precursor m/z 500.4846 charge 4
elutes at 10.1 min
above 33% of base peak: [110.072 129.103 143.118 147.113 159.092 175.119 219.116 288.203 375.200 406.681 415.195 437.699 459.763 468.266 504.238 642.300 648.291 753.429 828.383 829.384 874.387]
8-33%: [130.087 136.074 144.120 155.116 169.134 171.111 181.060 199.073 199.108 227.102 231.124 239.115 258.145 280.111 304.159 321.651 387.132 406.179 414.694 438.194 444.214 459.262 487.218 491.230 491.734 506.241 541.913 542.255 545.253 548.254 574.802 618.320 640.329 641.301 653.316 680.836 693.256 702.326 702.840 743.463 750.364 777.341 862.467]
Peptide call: EDITHTYKHPEGSEAER 0.99
Modified residues: none; Elemental formula: C84H127N25O32; Calculated mass: 1997.9079 Da; Share of listed intensity explained: 23%; Bonds covered: 8 of 16; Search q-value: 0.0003; Measured neutral mass: 1997.909 Da
Annotated peaks:
Imm-H 110.072
Imm-Y 136.074
y1 175.119
y2 304.159
y3 375.200
y8^2+ 437.699
y4-NH3 487.218
y4 504.238
b14^3+ 542.255
y6 648.291
y12^2+ 702.326
y7 777.341
y8 874.387

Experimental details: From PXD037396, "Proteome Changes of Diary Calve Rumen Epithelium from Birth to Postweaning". Species sampled: Bos taurus. Recorded for this sample: strain: Holstein; material: rumen epithelium. The proteins had been digested by trypsin. Instrument: Q Exactive HF; fragmentation: HCD.